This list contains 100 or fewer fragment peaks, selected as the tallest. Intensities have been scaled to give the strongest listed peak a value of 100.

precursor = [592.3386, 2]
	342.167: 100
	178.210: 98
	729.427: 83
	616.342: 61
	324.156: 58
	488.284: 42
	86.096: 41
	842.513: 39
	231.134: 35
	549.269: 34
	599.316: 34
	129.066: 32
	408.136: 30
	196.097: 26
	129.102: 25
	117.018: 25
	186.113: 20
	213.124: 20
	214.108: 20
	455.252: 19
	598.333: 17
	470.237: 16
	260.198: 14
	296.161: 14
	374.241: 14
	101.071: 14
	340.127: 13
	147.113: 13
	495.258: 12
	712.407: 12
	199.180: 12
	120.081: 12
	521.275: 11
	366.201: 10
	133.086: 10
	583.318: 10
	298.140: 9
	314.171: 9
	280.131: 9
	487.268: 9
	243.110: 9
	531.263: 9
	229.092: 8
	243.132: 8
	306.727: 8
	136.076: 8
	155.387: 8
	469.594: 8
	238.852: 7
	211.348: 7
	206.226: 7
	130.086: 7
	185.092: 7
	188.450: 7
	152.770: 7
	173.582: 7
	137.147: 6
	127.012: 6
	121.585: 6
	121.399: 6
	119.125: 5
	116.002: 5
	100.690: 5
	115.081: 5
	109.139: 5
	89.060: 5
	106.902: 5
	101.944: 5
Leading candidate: (+42.01)-GIELNINQIK [moderate] or (+42.01)-GIELINNQIK [very low]
Measured neutral mass: 1182.663 Da
Labelled peaks, assuming the first: 86.096 [imm L/I] | 101.071 [imm Q] | 129.102 [y1-H2O] | 130.086 [y1-NH3] | 147.113 [y1] | 213.124 [b2] | 260.198 [y2] | 314.171 [a3] | 324.156 [b3-H2O] | 342.167 [b3] | 455.252 [b4] | 470.237 [int. NINQ] | 712.407 [y6-NH3] | 729.427 [y6] | 842.513 [y7]

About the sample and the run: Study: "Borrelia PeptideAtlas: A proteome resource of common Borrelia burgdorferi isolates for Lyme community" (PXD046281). The sample was obtained from Borreliella burgdorferi. Recorded for this sample: run type: fraction series; strain: B31-5A4; extract: total proteome, high pH reversed-phase fractionation; fraction: fraction 13.